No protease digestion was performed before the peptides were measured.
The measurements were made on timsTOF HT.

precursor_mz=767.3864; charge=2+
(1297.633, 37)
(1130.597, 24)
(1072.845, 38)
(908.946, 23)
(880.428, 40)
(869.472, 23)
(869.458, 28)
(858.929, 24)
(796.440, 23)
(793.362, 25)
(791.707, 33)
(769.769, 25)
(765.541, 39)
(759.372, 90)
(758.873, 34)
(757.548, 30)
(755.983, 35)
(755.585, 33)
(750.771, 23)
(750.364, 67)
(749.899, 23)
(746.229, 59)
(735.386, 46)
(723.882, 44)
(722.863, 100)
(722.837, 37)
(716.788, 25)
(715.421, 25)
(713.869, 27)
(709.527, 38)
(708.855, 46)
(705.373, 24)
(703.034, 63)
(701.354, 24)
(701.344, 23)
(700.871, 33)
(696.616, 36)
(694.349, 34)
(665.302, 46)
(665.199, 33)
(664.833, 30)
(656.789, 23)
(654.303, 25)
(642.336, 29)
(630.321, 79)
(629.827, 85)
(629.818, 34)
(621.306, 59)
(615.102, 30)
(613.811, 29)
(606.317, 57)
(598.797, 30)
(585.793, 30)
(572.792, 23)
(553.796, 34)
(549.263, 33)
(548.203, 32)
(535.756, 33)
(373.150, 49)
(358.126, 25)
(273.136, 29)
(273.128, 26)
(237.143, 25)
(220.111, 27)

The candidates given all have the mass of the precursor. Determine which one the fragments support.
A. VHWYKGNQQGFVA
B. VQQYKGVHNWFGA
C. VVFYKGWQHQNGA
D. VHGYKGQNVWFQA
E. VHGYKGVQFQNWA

VHGYKGVQFQNWA, labeled E. Ion types: b and y; matched: 2 for A, 2 for B, 3 for C, 3 for D and 8 for E.

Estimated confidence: almost certain, 99%
Assignments: 373.15 y3-NH3, 572.79 b10 2+, 621.31 b11-NH3 2+, 629.82 b11 2+, 642.34 b6, 665.30 y5, 722.86 b12 2+, 758.87 precursor-NH3 2+, 793.36 y6, 869.46 b8, 1297.63 y11